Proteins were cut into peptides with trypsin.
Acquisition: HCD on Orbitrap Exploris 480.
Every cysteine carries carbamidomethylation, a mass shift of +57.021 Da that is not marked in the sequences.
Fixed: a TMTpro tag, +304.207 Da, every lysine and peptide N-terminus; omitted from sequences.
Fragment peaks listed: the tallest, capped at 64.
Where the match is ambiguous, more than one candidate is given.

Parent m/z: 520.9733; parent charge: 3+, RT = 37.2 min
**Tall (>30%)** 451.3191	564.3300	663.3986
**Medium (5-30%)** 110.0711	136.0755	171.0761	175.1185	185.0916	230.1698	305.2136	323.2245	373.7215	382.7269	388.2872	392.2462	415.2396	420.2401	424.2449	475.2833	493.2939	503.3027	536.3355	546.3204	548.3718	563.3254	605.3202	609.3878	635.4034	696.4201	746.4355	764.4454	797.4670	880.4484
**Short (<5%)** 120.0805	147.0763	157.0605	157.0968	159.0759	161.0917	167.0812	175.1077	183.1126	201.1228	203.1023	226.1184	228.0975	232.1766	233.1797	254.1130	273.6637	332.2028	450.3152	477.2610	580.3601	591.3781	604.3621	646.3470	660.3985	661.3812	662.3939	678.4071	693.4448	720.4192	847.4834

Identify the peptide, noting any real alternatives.
STAVTTSSAK
Certainty: 99%

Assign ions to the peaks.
{"159.0759": "internal-SA", "175.1077": "internal-TT-CO", "183.1126": "internal-VT-H2O", "185.0916": "internal-TT-H2O", "201.1228": "internal-VT", "203.1023": "internal-TT", "305.2136": "tag ion", "392.2462": "b1", "451.3191": "y1", "475.2833": "b2-H2O", "493.2939": "b2", "536.3355": "a3", "546.3204": "b3-H2O", "564.3300": "b3", "591.3781": "y3-H2O", "609.3878": "y3", "635.4034": "a4", "663.3986": "b4", "678.4071": "y4-H2O", "696.4201": "y4", "746.4355": "b5-H2O", "764.4454": "b5", "797.4670": "y5", "847.4834": "b6-H2O"}

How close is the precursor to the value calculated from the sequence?
Calc. m/z 520.9745, error -2.2 ppm.

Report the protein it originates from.
RNA-binding protein Raly (RALY, Q9UKM9), residues 170 to 179.

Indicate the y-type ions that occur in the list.
y1, y3, y4 and y5.